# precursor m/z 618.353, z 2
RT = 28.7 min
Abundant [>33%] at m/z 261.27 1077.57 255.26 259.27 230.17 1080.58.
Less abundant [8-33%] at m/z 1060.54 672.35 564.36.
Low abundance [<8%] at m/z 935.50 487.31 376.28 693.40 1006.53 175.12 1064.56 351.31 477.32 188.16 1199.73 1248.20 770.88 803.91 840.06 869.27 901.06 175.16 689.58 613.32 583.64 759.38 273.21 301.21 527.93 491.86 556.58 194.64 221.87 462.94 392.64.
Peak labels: 376.28 y1 +K(+229.16), 477.32 y2 +T, 564.36 y3 +S, 693.40 y4 +E, 935.50 y6 +NQ, 301.21 b1 +(+229.16)-A, 672.35 b4 +NQE, 759.38 b5 +S, 273.21 a1, 230.17 whole tag
ID: (+229.16)-ANQESTK(+229.16) 90%
PTMs: a TMT 6/10/11-plex tag on the N-terminus and a TMT 6/10/11-plex tag on K7
Formula: C46[13C]8H92N12[15N]2O18
Calculated monoisotopic mass: 1234.6923 Da
Share of listed intensity explained: 19%
Cleavages seen: 5 of 6
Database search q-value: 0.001
Species: Mytilus galloprovincialis
Measured neutral mass: 1234.691 Da
Order taken from the database: N2-Q3

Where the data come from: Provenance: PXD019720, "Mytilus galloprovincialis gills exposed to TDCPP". This sample is of Mytilus galloprovincialis origin. The sample: run type: fraction series; material: gills; mixed conditions: control, solvent control (acetone) and TDCPP 10 µg/L at 7 and 28 days; extract: high pH reversed-phase peptide fraction; fraction: fraction 2. Protease used: trypsin. Instrument: LTQ Orbitrap Elite.